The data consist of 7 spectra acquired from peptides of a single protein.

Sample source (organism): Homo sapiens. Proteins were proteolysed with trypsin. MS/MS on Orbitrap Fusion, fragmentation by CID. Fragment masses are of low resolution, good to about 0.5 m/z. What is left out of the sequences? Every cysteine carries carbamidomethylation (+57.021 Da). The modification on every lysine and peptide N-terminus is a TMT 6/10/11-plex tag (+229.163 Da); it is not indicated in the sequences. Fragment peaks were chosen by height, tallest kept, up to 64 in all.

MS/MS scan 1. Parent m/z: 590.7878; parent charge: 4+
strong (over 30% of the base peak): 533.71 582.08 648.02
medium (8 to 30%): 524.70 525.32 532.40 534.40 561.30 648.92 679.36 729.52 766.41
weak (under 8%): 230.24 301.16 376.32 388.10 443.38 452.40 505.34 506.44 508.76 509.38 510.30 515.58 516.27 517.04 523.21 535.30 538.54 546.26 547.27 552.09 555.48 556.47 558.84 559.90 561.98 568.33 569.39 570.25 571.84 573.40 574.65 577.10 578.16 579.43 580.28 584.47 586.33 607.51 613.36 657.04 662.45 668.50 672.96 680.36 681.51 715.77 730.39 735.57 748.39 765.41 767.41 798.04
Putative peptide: RHQYSDYDYHSSSEK
How sure: 0.99
Lower-ranked matches: none close
Annotation:
ion	m/z
y1	376.32
b2	523.21
y7-H2O^2	524.70
b10^3	532.40
y7^2	533.71
b11^3	561.30
b8^2	648.02
y9^2	672.96
y4	679.36
y4 M+1	680.36
b9^2	729.52
y5	766.41
y5 M+1	767.41

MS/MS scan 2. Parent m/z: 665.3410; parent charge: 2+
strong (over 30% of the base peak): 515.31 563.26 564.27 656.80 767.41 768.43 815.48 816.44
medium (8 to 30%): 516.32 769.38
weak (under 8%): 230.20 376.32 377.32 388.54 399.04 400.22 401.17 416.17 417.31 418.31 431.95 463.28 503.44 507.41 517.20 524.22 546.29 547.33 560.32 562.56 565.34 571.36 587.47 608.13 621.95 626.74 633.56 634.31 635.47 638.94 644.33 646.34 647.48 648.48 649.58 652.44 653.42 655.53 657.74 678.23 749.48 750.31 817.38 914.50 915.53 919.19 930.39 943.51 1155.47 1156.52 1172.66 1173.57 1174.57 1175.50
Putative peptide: GLDHDFGPSR
How sure: 0.99
Lower-ranked matches: none close
Annotation:
ion	m/z
b2	400.22
y4	416.17
b3	515.31
b3 M+1	516.32
y5-NH3	546.29
y5	563.26
b4-H2O	634.31
b4	652.44
precursor-H2O^2	656.80
y6	678.23
b5-H2O	749.48
b5-H2O M+1	750.31
b5	767.41
b5 M+1	768.43
y7	815.48
b6	914.50
y8	930.39
a7	943.51

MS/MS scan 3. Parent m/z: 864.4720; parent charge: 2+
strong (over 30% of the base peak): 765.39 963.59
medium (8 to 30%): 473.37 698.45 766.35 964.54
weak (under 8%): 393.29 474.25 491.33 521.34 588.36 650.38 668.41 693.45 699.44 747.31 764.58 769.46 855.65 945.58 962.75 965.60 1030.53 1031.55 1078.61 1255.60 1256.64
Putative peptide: YQEDPPAPQPK
How sure: 0.99
Lower-ranked matches: none close
Annotation:
ion	m/z
b1	393.29
y2	473.37
y2 M+1	474.25
b2	521.34
b3	650.38
y4	698.45
y4 M+1	699.44
b4	765.39
b4 M+1	766.35
y5	769.46
precursor-H2O^2	855.65
y7	963.59
y7 M+1	964.54
b7	1030.53
b7 M+1	1031.55
b9	1255.60
b9 M+1	1256.64

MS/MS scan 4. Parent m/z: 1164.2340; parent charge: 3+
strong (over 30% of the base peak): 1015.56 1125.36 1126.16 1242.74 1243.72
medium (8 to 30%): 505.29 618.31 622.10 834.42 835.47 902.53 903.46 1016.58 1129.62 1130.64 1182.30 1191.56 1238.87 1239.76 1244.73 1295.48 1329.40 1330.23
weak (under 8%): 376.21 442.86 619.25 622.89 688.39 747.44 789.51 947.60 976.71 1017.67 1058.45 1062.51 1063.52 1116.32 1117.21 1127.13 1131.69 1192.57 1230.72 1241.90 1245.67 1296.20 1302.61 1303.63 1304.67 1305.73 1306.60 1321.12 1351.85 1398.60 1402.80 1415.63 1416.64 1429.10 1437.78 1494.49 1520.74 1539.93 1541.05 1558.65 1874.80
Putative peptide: DSQQTLINIPSLNDSDSEIEDISEIESNR
How sure: 0.99
Lower-ranked matches: none close
Annotation:
ion	m/z
y3	376.21
y4	505.29
y5	618.31
y5 M+1	619.25
b9^2	622.10
b4	688.39
y6	747.44
b5	789.51
y7	834.42
y7 M+1	835.47
b6	902.53
b6 M+1	903.46
y8	947.60
b7	1015.56
b7 M+1	1016.58
y9	1062.51
y9 M+1	1063.52
y20^2	1125.36
b8	1129.62
b8 M+1	1130.64
y10	1191.56
y10 M+1	1192.57
y22^2	1238.87
b9	1242.74
b9 M+1	1243.72
y23^2	1295.48
y11	1304.67
y11 M+1	1305.73
b22^2	1329.40
y24^2	1351.85
y12-H2O	1415.63
y12-NH3	1416.64
y13	1520.74
b12	1539.93
b12 M+1	1541.05

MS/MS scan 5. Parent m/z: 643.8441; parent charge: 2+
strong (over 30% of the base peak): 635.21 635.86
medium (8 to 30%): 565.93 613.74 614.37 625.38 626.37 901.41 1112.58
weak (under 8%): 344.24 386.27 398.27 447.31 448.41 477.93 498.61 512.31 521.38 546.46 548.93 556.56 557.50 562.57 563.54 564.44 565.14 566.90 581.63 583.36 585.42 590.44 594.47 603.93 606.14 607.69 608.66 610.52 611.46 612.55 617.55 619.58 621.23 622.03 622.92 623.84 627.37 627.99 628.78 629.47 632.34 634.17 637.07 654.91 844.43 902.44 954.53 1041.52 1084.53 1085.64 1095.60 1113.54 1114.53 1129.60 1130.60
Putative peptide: RGYYGQSAR
How sure: 0.95
Lower-ranked matches: none close
Annotation:
ion	m/z
b1	386.27
precursor-H2O^2	635.21
y8	901.41
y8 M+1	902.44
b6	954.53
a8	1084.53
b8	1112.58
b8 M+1	1113.54

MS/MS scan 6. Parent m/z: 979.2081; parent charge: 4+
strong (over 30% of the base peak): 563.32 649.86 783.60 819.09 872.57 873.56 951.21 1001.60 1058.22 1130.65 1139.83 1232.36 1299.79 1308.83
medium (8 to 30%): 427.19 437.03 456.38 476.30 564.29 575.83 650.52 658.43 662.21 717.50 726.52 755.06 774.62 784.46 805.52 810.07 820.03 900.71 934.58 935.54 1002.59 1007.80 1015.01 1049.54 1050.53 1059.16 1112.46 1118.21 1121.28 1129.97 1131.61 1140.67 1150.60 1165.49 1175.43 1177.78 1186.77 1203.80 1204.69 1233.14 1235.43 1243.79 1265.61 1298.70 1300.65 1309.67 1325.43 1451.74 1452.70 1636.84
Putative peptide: LISDFEDTDGEGGAYTDNELDEPAEEPLVSSITR
How sure: 0.99
Lower-ranked matches: none close
Annotation:
ion	m/z
y8^2	437.03
b2	456.38
y4	476.30
y5	563.32
y5 M+1	564.29
y12^2	649.86
b4	658.43
b11^2	726.52
b12^2	755.06
b13^2	783.60
b5	805.52
b14^2	819.09
y8	872.57
y8 M+1	873.56
b6	934.58
b6 M+1	935.54
b16^2	951.21
y9	1001.60
y9 M+1	1002.59
y18^2	1007.80
b7	1049.54
b7 M+1	1050.53
y19^2	1058.22
b19^2	1129.97
y10	1130.65
y10 M+1	1131.61
y20^2	1139.83
b8	1150.60
y21^2	1175.43
b20-H2O^2	1177.78
b20^2	1186.77
y22^2	1203.80
y23^2	1232.36
b9	1265.61
y12	1298.70
b22-H2O^2	1299.79
b22^2	1308.83
y25^2	1325.43
b11	1451.74
b11 M+1	1452.70
b14	1636.84

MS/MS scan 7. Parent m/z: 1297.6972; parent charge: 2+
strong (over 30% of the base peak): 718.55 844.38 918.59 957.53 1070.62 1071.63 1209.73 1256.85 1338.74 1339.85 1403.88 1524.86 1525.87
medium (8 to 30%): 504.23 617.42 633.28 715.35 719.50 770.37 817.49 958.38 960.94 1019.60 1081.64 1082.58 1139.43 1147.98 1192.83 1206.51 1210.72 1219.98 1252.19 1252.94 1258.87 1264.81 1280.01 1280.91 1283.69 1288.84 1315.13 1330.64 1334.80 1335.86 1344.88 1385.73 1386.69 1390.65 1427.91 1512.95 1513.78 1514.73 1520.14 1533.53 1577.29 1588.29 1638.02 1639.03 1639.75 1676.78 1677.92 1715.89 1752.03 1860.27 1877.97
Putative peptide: APGMEELIWEQYTVTLQK
How sure: 0.99
Lower-ranked matches: none close
Annotation:
ion	m/z
y2	504.23
y3	617.42
b5	715.35
y4	718.55
y4 M+1	719.50
y5	817.49
b6	844.38
y6	918.59
b7	957.53
b7 M+1	958.38
b8	1070.62
b8 M+1	1071.63
y7	1081.64
y7 M+1	1082.58
y8	1209.73
y8 M+1	1210.72
b9	1256.85
precursor-H2O^2	1288.84
y9	1338.74
y9 M+1	1339.85
b10	1385.73
b10 M+1	1386.69
b11	1513.78
b11 M+1	1514.73
y10	1524.86
y10 M+1	1525.87
y11	1638.02
y11 M+1	1639.03
b12	1676.78

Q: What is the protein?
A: Tight junction protein 2 (TJP2, Q9UDY2).

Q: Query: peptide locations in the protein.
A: APGMEELIWEQYTVTLQK (21-38), GLDHDFGPSR (224-233), DSQQTLINIPSLNDSDSEIEDISEIESNR (384-412), RHQYSDYDYHSSSEK (420-434), YQEDPPAPQPK (479-489), LISDFEDTDGEGGAYTDNELDEPAEEPLVSSITR (918-951), RGYYGQSAR (1176-1184).

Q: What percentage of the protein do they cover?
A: Sequence coverage is 11% (126 of 1190 residues).